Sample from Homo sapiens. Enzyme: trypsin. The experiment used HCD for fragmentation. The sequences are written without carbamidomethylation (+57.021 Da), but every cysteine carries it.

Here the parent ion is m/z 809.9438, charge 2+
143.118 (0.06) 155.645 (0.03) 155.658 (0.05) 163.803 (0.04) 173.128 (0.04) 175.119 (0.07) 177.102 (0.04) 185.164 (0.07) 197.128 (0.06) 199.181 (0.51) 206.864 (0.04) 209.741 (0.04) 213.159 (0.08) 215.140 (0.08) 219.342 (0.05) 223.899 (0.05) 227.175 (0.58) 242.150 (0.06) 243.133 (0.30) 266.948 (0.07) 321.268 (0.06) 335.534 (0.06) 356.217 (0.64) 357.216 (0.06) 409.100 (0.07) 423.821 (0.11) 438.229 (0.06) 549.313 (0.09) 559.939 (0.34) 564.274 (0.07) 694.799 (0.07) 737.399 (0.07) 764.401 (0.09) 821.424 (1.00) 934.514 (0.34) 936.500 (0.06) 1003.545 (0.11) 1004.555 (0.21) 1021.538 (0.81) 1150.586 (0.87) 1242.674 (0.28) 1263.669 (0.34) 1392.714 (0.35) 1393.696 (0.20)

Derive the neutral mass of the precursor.
M = (m/z − 1.00728) × 2 = 1617.873 Da.

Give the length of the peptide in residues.
The peptide has 14 residues.

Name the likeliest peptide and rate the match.
LLELQ(deam)SIGTNNFLR [confident, 99%]

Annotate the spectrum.
175.119 = y1, 549.313 = y4, 764.401 = y6, 821.424 = y7, 934.514 = y8, 1021.538 = y9, 1150.586 = y10, 1263.669 = y11, 1392.714 = y12, 227.175 = b2, 356.217 = b3, 199.181 = a2, 215.140 = int. LE-CO, 243.133 = int. LE

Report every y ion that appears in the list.
y1, y4, y6, y7, y8, y9, y10, y11 and y12.